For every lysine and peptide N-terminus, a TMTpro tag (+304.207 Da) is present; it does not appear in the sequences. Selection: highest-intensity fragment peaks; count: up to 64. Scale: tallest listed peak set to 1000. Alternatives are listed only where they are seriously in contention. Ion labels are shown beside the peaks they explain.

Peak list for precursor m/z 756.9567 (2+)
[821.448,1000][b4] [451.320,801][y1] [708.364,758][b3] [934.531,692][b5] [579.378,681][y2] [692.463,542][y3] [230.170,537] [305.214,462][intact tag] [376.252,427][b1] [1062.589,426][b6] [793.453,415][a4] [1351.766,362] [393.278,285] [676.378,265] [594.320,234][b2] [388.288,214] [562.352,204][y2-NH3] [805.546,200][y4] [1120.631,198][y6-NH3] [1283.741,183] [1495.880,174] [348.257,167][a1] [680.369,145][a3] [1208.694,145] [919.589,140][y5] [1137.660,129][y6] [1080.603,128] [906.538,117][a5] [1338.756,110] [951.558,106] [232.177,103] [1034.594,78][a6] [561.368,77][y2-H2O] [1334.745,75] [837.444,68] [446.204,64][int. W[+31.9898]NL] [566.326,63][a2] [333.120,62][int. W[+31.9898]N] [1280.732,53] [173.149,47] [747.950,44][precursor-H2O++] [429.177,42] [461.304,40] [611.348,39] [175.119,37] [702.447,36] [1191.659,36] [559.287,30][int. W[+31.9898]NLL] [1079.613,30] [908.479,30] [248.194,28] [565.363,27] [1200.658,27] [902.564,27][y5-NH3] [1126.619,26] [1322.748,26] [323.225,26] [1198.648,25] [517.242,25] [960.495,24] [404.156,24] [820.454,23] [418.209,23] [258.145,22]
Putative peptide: AW[+31.9898]NLLQK
Posterior probability: 0.90
Close rivals: n/a
Calculated mass: 1511.8957 Da | Precursor mass error: +2.1 ppm | Bonds covered: 6 of 6 | Source protein: Bifunctional coenzyme A synthase (Coasy, Q9DBL7)

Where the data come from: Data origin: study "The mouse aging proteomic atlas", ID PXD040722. The sample is from Mus musculus. The sample: strain: C57BL/6J; genotype: wild type; mixed in run: ages 6, 15, 24 and 30 months. Protease: trypsin. The instrument in this experiment was Orbitrap Fusion Lumos.